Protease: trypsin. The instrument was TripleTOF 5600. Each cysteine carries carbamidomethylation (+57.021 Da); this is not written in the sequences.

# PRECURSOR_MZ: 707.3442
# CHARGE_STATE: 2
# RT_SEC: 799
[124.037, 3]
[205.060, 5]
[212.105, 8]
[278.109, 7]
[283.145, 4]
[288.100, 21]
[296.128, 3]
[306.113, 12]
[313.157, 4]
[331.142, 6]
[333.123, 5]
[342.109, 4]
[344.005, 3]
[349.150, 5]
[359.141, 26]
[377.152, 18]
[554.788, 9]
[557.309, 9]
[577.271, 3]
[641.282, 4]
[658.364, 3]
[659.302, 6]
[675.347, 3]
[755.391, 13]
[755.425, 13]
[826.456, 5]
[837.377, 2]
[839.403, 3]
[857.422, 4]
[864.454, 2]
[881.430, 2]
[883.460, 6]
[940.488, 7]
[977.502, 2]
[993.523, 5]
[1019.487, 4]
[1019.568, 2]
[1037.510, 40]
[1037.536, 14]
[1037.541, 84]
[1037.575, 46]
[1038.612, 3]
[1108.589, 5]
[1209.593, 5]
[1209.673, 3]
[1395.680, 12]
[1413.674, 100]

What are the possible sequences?
GM[+15.9949]TAPGGAPTPVADR
Match confidence: 0.99

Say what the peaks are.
{"y5": 557.309, "y6": 658.364, "y7": 755.391, "y8": 826.456, "y9": 883.460, "y10": 940.488, "y11": 1037.536, "y12": 1108.589, "y12++": 554.788, "b3": 306.113, "b4": 377.152, "b3-H2O": 288.100, "b4-H2O": 359.141, "b8-H2O": 641.282, "parent-CH4SO++": 675.347, "int PGG": 212.105}

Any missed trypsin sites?
No.

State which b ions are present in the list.
b3 and b4.

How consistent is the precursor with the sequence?
Calculated m/z 707.3432 implies an error of +1.4 ppm.